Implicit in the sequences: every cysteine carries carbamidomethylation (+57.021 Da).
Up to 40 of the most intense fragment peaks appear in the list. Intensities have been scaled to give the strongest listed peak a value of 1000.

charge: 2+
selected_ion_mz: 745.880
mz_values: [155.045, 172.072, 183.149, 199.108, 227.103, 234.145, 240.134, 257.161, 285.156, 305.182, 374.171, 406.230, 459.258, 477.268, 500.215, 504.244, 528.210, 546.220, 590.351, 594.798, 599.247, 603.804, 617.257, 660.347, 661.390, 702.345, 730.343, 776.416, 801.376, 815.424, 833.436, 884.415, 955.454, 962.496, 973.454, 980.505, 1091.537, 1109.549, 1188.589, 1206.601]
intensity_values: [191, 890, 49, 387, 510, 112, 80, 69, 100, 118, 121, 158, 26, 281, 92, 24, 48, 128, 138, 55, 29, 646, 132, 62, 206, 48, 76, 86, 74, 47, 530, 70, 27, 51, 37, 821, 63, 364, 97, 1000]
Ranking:
  GNLPEFGDAIATASK: high, 99%
Theoretical neutral mass: 1489.7413 Da
Bonds covered: 12 of 14
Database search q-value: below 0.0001
Species: Mus musculus
Neutral mass: 1489.745 Da
Ion assignments:
234.145 → y2
305.182 → y3
406.230 → y4
477.268 → y5
590.351 → y6
661.390 → y7
776.416 → y8
833.436 → y9
980.505 → y10
1109.549 → y11
1206.601 → y12
603.804 → y12^2+
660.347 → y13^2+
172.072 → b2
285.156 → b3
459.258 → y5-H2O
815.424 → y9-H2O
962.496 → y10-H2O
1091.537 → y11-H2O
1188.589 → y12-H2O
594.798 → y12-H2O^2+
155.045 → b2-NH3
257.161 → a3
199.108 → int(PE-CO)
227.103 → int(PE)
374.171 → int(PEF)
546.220 → int(PEFGD)
617.257 → int(PEFGDA)

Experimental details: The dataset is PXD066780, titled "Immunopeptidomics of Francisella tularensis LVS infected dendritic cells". Digestion enzyme: none used. The spectra were recorded on Q Exactive.